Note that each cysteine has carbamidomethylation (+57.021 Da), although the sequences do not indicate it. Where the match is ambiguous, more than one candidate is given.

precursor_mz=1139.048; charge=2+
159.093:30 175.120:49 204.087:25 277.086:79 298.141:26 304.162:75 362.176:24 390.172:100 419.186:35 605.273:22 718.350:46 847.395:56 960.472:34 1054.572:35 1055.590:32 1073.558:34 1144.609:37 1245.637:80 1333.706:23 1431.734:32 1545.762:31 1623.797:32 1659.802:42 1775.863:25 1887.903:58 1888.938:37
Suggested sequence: M(ox)EILDNNWTALLELWDER
Confidence: 99%
Matched intensity: 79%
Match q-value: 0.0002
Species: Homo sapiens
Neutral mass: 2276.081 Da
Stretches of unproven order: M1-E2, L4-D5
Assignments: immonium W at 159.093, y1 at 175.120, b2 at 277.086, y2 at 304.162, a3 at 362.176, b3 at 390.172, y3 at 419.186, y4 at 605.273, y5 at 718.350, y6 at 847.395, y7 at 960.472, y8 at 1073.558, y9 at 1144.609, y10 at 1245.637, y11 at 1431.734, y12 at 1545.762, y13 at 1659.802, y15 at 1887.903

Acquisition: Organism(s): Homo sapiens. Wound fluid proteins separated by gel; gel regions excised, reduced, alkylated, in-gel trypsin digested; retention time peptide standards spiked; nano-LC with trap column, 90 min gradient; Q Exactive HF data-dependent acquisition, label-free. Experimental condition: material: wound fluid; clinical group: fingertip amputation wound; treatment: silicone finger cap. The peptides result from digestion with trypsin. For these measurements the instrument was Q Exactive HF.